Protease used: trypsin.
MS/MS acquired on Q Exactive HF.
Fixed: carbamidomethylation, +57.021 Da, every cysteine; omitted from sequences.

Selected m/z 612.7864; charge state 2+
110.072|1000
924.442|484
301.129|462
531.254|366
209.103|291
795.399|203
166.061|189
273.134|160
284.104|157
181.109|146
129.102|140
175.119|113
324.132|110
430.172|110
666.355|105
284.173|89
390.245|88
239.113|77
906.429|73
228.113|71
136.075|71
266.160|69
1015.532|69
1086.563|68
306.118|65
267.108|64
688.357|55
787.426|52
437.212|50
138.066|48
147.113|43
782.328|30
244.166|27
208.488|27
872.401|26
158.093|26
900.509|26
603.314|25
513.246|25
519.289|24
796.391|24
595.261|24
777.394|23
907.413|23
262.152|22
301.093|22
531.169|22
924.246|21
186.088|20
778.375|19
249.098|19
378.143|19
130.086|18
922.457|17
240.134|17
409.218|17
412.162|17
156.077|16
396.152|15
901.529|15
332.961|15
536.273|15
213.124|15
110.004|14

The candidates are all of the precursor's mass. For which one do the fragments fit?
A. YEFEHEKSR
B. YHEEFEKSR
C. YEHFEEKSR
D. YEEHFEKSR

B, YHEEFEKSR. Count of matched b and y ions: 5 for A, 10 for B, 7 for C and 6 for D.

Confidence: 0.99
Marked peaks:
- Imm-H, 110.07
- y7, 924.44
- b2, 301.13
- y8++, 531.25
- y6, 795.40
- a2, 273.13
- y1, 175.12
- b3, 430.17
- y5, 666.36
- y3, 390.25
- internal HE-CO, 239.11
- y7-H2O, 906.43
- Imm-Y, 136.08
- internal HE, 267.11
- y1-NH3, 158.09
- y4, 519.29
- y6-H2O, 777.39
- y7-NH3, 907.41
- y2, 262.15
- y6-NH3, 778.38
- internal HE-H2O, 249.10
- internal HEE-H2O, 378.14
- b3-H2O, 412.16
- internal HEE, 396.15
Probable second peptide in the scan: HADIVTTTTHK, 2+, precursor 612.32. Ions: y1 147.11, b2 209.10, y2 284.17, b3 324.13, b4 437.21, y7 787.43, y8 900.51